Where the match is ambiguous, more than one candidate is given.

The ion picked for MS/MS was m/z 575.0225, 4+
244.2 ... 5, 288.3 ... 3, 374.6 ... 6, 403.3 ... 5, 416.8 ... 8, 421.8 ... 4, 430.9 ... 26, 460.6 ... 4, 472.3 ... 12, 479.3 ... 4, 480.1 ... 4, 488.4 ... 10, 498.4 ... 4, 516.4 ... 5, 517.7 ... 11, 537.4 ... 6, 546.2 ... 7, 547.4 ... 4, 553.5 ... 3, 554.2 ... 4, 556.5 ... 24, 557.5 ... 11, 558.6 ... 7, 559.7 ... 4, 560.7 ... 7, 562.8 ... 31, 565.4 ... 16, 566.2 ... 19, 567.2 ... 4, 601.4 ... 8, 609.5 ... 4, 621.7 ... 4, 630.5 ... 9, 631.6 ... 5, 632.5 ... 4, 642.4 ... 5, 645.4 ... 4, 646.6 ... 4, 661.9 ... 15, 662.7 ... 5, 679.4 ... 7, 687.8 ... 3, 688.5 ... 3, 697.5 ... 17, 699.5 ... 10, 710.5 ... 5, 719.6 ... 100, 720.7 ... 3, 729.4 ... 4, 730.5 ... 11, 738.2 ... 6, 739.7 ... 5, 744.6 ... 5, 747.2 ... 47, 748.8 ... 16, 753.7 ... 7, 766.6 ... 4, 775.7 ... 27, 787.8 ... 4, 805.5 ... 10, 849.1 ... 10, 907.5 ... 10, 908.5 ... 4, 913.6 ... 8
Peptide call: YHTDDDIDYRVVGFEVEPK
Confidence: 0.99
Mods: none
Formula: C103H149N25O35
Calculated monoisotopic mass: 2296.0648 Da
Precursor mass error: -1.7 ppm
Explained intensity: 49%
Backbone bonds with an ion: 8 of 18
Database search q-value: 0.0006
Measured neutral mass: 2296.061 Da
Residues whose order the peaks leave open: Y1-I7, Y9-V11, V16-E17, P18-K19
Annotation:
- 719.6: y12^2+
- 747.2: b12^2+ or b6
- 775.7: b13^2+
- 430.9: b7^2+
- 697.5: b11^2+
- 661.9: y11^2+
- 472.3: y4
- 517.7: y13^3+ or b13^3+
- 730.5: y6-H2O
- 849.1: b14^2+
- 488.4: b8^2+
- 805.5: y7
- 913.6: b15^2+
- 601.4: y5
- 244.2: y2

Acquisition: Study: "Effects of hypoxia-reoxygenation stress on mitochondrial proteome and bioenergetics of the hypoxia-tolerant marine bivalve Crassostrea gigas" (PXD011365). The sample comes from Magallana gigas. The sample was digested using trypsin. Fragmentation type: CID. Fragment tolerance: 0.5 m/z.